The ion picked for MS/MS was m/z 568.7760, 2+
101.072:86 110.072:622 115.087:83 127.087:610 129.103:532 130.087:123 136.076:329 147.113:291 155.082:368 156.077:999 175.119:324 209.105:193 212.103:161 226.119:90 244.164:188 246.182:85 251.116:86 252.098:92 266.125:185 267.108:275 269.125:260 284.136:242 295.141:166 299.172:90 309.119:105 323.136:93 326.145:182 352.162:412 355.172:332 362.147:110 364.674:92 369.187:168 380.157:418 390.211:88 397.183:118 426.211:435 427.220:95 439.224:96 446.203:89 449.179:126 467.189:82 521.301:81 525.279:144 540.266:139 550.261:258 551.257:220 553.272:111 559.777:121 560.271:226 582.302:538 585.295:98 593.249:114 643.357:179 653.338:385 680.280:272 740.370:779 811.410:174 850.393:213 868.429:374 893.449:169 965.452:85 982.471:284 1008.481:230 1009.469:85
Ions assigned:
- y1 +H, 156.077
- y2 +Q, 284.136
- y3 +A, 355.172
- y4 +A, 426.211
- y5 +V, 525.279
- y6 +G, 582.302
- y7 +A, 653.338
- y8 +S, 740.370
- y9 +A, 811.410
- y10 +G, 868.429
- y11 +N, 982.471
- y12++ +P, 540.266
- b2 +GP, 155.082
- b3 +N, 269.125
- b4 +G, 326.145
- b5 +A, 397.183
- y2-H2O, 266.125
- y2-NH3, 267.108
- y11-NH3, 965.452
- b3-H2O, 251.116
- b3-NH3, 252.098
- b4-NH3, 309.119
- b5-NH3, 380.157
- b6-NH3, 467.189
- a2, 127.087
- a5, 369.187
- precursor-H2O++, 559.777
- internal PN, 212.103
- internal AGVA, 299.172
- imm. Q, 101.072
- imm. H, 110.072
Likeliest peptide: GPNGASAGVAAQH
Match probability: 99%
PTMs: none | Elemental formula: C46H73N17O17 | Calculated mass: 1135.5370 Da | Precursor mass error: +0.4 ppm | Intensity explained: 60% | Backbone bonds with an ion: 12 of 12 | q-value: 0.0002 | Measured neutral mass: 1135.537 Da | Order not shown by the fragments: none

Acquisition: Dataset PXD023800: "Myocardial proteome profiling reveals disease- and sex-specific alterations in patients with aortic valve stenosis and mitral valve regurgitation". The biological source of the sample is Homo sapiens. Sample details: run type: pooled QC; method: Q Exactive HF-X, label-free data-dependent acquisition, unfractionated. Peptides were produced with trypsin as the protease. Fragmentation method: HCD.